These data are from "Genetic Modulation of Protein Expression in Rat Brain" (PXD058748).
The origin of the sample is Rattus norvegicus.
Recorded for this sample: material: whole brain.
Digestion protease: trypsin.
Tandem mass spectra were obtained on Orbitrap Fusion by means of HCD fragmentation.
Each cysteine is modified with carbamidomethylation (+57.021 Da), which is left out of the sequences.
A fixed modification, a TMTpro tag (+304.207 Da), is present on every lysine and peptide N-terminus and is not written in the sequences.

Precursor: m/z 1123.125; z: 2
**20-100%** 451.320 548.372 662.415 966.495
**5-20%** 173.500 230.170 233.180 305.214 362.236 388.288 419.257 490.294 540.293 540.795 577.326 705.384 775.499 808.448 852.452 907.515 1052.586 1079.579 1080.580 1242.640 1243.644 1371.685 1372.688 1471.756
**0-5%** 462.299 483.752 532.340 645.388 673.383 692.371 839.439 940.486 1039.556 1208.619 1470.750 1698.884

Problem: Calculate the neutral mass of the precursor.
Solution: The value is 2244.235 Da, the product of (m/z − 1.00728) and 2.

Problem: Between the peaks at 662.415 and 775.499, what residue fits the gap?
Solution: It works out to 113.084, which fits leucine or isoleucine (L/I) (residue mass 113.084).

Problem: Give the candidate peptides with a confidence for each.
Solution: GQSQFNIYEVINPK
Est. probability: 99%

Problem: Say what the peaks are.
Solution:
451.320  y1
548.372  y2
662.415  y3
775.499  y4
362.236  b1
490.294  b2
577.326  b3
705.384  b4
852.452  b5
966.495  b6
1079.579  b7
1242.640  b8
1371.685  b9
1470.750  b10
645.388  y3-17
462.299  a2
305.214  tag ion
1080.580  b7+i
1243.644  b8+i
1471.756  b10+i
Likely interfering peptide: NICFTVWDVGGQDK/2 at m/z 1124.09, with b2 532.340, b3 692.371, y5 808.448, b4 839.439, y6 907.515, b5 940.486, b6 1039.556, y8 1208.619